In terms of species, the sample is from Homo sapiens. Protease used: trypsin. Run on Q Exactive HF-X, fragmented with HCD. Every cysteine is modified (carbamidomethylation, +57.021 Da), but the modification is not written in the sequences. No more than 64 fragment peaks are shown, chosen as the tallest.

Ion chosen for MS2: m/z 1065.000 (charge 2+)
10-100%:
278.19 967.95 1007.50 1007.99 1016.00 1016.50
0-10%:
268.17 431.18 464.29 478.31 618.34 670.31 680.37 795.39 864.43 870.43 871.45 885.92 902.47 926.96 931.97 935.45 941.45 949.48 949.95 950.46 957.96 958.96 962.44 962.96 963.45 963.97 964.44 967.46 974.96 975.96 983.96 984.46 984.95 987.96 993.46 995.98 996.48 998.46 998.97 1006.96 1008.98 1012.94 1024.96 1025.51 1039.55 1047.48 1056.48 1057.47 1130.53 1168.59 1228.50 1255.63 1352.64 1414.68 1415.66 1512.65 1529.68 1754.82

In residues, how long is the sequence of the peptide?
Its length is 18 residues.

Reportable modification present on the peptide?
Yes, specifically a SILAC label on K1, phosphorylation on S11 and a heavy SILAC label on R18.

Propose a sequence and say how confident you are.
K(+4)EIQNGNLHES(ph)DSESVPR(+6)
Estimated confidence: firm, 99%
Other possibilities: nothing close

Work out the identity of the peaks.
| m/z | ion |
|---|---|
| 278.19 | y2+ |
| 464.29 | y4+ |
| 680.37 | y6+ |
| 795.39 | y7+ |
| 1228.50 | y10+ |
| 1512.65 | y13+ |
| 993.46 | y9-H3PO4+ |
| 1130.53 | y10-H3PO4+ |
| 1414.68 | y13-H3PO4+ |
| 949.95 | y17-H3PO4++ |
| 1056.48 | precursor-NH3++ |
| 950.46 | y17-H3PO4++ iso1 |

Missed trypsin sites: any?
No, none.

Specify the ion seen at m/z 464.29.
The peak at m/z 464.29 is the ion y4+, which here means the last 4 residues (SVPR), charge 1+.